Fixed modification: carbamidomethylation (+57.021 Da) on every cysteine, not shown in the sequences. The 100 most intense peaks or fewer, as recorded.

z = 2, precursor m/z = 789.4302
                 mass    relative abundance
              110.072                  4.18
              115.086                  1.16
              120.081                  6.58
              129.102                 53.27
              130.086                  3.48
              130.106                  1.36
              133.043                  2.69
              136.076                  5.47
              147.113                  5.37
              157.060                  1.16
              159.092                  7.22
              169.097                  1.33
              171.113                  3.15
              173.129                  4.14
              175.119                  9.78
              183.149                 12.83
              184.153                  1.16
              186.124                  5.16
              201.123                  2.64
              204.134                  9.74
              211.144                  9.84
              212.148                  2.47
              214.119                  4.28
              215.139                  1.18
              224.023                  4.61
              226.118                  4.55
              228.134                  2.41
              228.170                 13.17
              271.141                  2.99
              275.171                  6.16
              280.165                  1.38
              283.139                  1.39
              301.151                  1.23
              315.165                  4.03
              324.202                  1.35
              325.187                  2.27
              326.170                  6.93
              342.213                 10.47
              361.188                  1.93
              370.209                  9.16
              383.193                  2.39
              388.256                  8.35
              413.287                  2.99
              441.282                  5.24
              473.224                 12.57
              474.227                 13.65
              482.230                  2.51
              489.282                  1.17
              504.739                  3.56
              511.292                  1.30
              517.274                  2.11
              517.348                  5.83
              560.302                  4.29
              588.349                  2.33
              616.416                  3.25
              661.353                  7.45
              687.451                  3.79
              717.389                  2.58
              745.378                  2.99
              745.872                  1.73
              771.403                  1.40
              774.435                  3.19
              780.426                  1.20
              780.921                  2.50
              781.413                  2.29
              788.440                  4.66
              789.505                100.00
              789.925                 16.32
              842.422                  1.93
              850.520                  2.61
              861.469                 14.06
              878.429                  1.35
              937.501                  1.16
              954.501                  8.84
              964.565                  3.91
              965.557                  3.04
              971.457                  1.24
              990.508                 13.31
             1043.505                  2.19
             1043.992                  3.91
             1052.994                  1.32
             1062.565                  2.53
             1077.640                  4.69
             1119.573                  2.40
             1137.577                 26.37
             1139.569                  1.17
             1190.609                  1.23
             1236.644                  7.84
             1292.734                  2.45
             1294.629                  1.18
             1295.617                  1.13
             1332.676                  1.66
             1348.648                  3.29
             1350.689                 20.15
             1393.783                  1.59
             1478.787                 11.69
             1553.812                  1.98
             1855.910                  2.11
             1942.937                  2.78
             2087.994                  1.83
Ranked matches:
1. VKNVFESLTGDLAGK | 99%
Mods: none | Chemical formula: C70H116N18O23 | Precursor mass error: -0.1 ppm | Explained intensity: 47% | Order taken from the database: G10-D11
Peak labels:
  129.10 y1-H2O
  1137.58 y11
  1350.69 y13
  861.47 y9
  990.51 y10
  228.17 b2
  1478.79 y14
  342.21 b3
  211.14 b2-NH3
  204.13 y2
  388.26 y4
  1236.64 y12
  661.35 y7
  120.08 imm. F
  275.17 y3
  147.11 y1
  441.28 b4
  186.12 y2-H2O
  560.30 y6
  214.12 internal NV
  173.13 internal SL-CO
  130.09 y1-NH3
  774.44 y8
  413.29 a4
  201.12 internal SL
  717.39 b6
  780.92 precursor-NH3++
  212.15 b2-NH3 M+1
  1119.57 y11-H2O
  588.35 b5
  325.19 b3-NH3
  361.19 internal NVF
  1332.68 y13-H2O
  130.11 y1-H2O M+1
  324.20 b3-H2O
  1190.61 b11
  780.43 precursor-H2O++
  215.14 internal LT
  489.28 internal KNVF

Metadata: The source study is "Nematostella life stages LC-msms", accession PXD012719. Organism(s): Nematostella vectensis. Proteins were proteolysed with trypsin. The measurements were made on Q Exactive. These are deconvoluted peaks, so an ion of higher charge, the precursor included, can appear at its 1+ m/z.